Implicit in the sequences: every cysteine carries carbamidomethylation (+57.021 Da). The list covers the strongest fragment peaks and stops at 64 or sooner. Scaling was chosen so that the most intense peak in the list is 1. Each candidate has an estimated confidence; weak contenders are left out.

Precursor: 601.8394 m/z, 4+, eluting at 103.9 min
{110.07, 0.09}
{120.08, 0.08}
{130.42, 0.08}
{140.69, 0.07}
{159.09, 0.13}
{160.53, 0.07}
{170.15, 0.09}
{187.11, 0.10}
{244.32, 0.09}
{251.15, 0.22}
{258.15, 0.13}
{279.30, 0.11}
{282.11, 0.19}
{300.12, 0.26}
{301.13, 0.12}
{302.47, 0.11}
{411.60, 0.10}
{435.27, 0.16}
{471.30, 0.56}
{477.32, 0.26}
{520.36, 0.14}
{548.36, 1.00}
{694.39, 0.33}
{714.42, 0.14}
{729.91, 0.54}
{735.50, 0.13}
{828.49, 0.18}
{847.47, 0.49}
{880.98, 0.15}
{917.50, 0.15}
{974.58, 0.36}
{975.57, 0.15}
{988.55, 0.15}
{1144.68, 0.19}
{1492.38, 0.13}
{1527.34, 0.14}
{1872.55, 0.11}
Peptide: HLLLAPSDVAGWGIFIKDPVQK (prob. 0.90)
Theoretical neutral mass: 2403.3315 Da; Error: -1.2 ppm; Intensity explained: 68%; From protein: Histone-lysine N-methyltransferase EZH2 (EZH2, Q15910); Residues: 613-634; Neutral mass: 2403.328 Da; Residues the ladder does not order: H1-L2, P6-D8, G11-W12, G13-I14, F15-I16, K17-D18, P19-K22
What each peak is: y4 (471.30), y6 +KD (714.42), y8 +FI (974.58), y10 +GI (1144.68), y12++ +GW (694.39), y13++ +A (729.91), b2 +HL (251.15), b4 +LL (477.32), b5 +A (548.36), b8 +PSD (847.47), y2-NH3 (258.15), a5 (520.36), int. PSD-H2O (282.11), int. PSD (300.12), immonium H (110.07), immonium F (120.08), immonium W (159.09)

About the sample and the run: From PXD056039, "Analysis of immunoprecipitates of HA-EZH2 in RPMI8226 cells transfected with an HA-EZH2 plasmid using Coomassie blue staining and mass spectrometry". The sample was taken from Homo sapiens. Recorded for this sample: strain: RPMI8226; material: myeloma cell line immunoprecipitate; genotype: transfected with HA-EZH2 plasmid; treatment: anti-HA immunoprecipitation (bait HA-EZH2); extract: anti-HA immunoprecipitate, SDS-PAGE gel band, trypsin digest. Digestion enzyme: trypsin. Instrument: LTQ Orbitrap (fragmentation by HCD).